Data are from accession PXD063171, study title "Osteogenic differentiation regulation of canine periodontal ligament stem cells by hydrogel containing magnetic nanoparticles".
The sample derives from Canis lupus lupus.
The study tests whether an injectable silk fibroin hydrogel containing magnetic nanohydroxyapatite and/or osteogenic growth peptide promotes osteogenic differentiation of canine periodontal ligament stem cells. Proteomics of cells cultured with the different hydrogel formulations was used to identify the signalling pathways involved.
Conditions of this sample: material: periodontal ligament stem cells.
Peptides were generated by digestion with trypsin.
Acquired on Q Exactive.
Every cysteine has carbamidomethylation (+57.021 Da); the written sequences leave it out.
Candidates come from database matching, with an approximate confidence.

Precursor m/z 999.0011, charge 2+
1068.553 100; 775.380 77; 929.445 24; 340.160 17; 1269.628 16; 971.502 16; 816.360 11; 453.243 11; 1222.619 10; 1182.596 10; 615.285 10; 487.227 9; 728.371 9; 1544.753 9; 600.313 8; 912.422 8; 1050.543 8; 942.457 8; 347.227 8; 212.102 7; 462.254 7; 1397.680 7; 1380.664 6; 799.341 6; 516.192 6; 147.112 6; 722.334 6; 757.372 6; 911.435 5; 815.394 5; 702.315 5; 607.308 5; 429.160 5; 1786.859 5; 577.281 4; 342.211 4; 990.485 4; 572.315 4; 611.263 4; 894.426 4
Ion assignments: y1 = 147.112 | internal-PN = 212.102 | internal-PNQ = 340.160 | y3 = 347.227 | internal-PTDD = 429.160 | b4 = 453.243 | y4 = 462.254 | internal-PNQF = 487.227 | internal-PTDDS = 516.192 | a5 = 572.315 | y5 = 577.281 | b5 = 600.313 | internal-PPVPTD = 607.308 | internal-PNQFQ = 615.285 | internal-PNQFQS = 702.315 | b6 = 728.371 | y7-H2O = 757.372 | y7 = 775.380 | b8-H2O = 911.435 | b8-NH3 = 912.422 | b8 = 929.445 | y17²⁺ = 942.457 | y9 = 971.502 | prec-NH3²⁺ = 990.485 | y10-H2O = 1050.543 | y10 = 1068.553 | y11 = 1182.596 | b11 = 1222.619 | y12 = 1269.628 | y13-NH3 = 1380.664 | y13 = 1397.680 | y14 = 1544.753 | y16 = 1786.859
Top candidate: IPNQFQSNPPVPTDDSIK (confidence 0.99)
Molecular formula: C88H137N23O30
Calculated mass: 1995.9902 Da
Error: -1.3 ppm
Bonds covered: 13 of 17
Precursor neutral mass: 1995.988 Da
Residues the ladder does not order: N3-Q4, P10-V11, P12-T13, S16-I17